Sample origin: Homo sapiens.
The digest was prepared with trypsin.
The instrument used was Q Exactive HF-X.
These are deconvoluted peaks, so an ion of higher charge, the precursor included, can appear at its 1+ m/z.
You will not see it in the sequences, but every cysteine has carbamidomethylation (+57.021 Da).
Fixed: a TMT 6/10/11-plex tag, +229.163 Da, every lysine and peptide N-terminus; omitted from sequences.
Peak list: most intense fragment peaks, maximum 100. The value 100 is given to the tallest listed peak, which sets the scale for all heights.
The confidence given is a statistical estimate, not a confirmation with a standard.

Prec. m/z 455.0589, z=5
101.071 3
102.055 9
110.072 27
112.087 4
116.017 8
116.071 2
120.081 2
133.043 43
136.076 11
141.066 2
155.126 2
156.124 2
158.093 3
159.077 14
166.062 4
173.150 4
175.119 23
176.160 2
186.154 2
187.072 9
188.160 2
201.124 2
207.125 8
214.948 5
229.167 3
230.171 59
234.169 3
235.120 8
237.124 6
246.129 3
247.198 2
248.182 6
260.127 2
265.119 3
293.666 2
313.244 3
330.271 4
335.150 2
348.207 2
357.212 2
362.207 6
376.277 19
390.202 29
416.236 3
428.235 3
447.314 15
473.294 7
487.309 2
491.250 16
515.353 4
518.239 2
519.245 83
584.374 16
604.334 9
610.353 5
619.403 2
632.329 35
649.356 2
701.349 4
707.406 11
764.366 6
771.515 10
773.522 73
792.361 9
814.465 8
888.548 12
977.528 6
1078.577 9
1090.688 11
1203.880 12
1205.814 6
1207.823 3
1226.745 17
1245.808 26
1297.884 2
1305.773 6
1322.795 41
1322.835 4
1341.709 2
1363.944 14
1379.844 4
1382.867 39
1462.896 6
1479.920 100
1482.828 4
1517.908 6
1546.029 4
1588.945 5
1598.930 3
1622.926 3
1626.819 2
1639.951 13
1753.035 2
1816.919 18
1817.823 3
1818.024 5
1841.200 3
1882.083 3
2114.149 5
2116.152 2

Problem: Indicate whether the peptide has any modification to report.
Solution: Nope.

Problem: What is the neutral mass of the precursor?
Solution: (m/z − 1.00728) × 5 = 2270.258 Da.

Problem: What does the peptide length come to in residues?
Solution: Peptide length = 13 residues.

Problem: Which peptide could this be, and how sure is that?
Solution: {"CELCPHKDGALKR": 0.99}

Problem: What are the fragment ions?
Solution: {"y1": 175.119, "y5": 773.522, "y6": 888.548, "y7": 1245.808, "y8": 1382.867, "y9": 1479.920, "y10": 1639.951, "y11": 1753.035, "y12": 1882.083, "b1": 390.202, "b2": 519.245, "b3": 632.329, "b4": 792.361, "b10": 1626.819, "y1-NH3": 158.093, "y2-NH3": 515.353, "y9-NH3": 1462.896, "y10-NH3": 1622.926, "a1": 362.207, "a2": 491.250, "a3": 604.334, "a4": 764.366, "int. PH-CO": 207.125, "int. PH": 235.120, "int. KD": 473.294, "int. HKD": 610.353, "int. PHKD": 707.406, "E immonium": 102.055, "H immonium": 110.072, "R-NH3 immonium": 112.087, "C(cam) immonium": 133.043, "whole tag": 230.171}

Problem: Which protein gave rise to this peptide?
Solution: Protein AF-10 (MLLT10, P55197), residues 82 to 94; number of other genes with the same peptide: 1.